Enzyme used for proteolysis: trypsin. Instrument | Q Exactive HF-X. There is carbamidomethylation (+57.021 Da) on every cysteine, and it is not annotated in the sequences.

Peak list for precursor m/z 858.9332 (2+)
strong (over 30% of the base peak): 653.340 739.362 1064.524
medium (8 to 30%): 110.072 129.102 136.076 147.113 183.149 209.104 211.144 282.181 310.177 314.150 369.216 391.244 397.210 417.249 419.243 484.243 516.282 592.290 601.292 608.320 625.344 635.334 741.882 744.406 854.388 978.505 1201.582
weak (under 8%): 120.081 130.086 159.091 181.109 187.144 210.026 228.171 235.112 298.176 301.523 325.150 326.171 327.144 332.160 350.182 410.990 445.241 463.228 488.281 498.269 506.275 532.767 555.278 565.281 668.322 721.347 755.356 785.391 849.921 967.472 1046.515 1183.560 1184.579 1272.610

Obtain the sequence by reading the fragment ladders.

Precursor m/z 858.9332, charge 2+, neutral mass 1715.852 Da.

y-ion series, C-terminus onward, starting at 19.018 (water plus a proton):
y1 147.113: +128.095 = K
y2 310.177: +163.064 = Y
y3 397.210: +87.033 = S
y4 484.243: +87.033 = S
y5 555.278: +71.035 = A
y7 739.362: +184.084 = a gap consistent with P + S
y8 854.388: +115.026 = D
y9 967.472: +113.084 = L/I
y10 1064.524: +97.052 = P
y11 1201.582: +137.058 = H
y12 1272.610: +71.028 = A
Subtracting the last y ion from MH+: 444.25 = a gap (residues unknown)

b series, N-terminal end first, starting from the mass of a proton (1.007):
b ion 332.160: +331.153 = a gap (residues unknown)
b ion 445.241: +113.081 = L/I
b ion 516.282: +71.041 = A
b ion 653.340: +137.058 = H
b ion 978.505: +325.165 = a gap (residues unknown)

These singly charged ions give only part of the sequence: [331.153 Da]LAHPLD[184.084 Da]ASSYK. L = Leu or Ile.

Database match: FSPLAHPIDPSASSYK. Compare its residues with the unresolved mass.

331.153 = FSP (calculated 331.153)
184.084 = PS (calculated 184.085)
Its calculated mass is 1715.852 Da, and the precursor gives 1715.852.

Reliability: firm, 99%
Marked peaks: 110.072 Imm-H, 120.081 Imm-F, 129.102 y1-H2O, 130.086 y1-NH3, 136.076 Imm-Y, 147.113 y1, 181.109 internal AH-CO, 183.149 internal PL-CO, 209.104 internal AH, 211.144 internal PL, 282.181 internal PLA, 298.176 internal SPL, 310.177 y2, 314.150 b3-H2O, 326.171 internal PID, 332.160 b3, 369.216 internal SPLA, 397.210 y3, 417.249 a4, 419.243 internal PLAH, 445.241 b4, 463.228 internal HPID, 484.243 y4, 498.269 b5-H2O, 516.282 b5, 532.767 y10++, 555.278 y5, 592.290 y11-H2O++, 601.292 y11++, 625.344 a6, 635.334 b6-H2O, 653.340 b6, 721.347 y7-H2O, 739.362 y7, 741.882 y14++, 785.391 y15++, 849.921 p-H2O++, 854.388 y8, 967.472 y9, 978.505 b9, 1046.515 y10-H2O, 1064.524 y10, 1201.582 y11, 1272.610 y12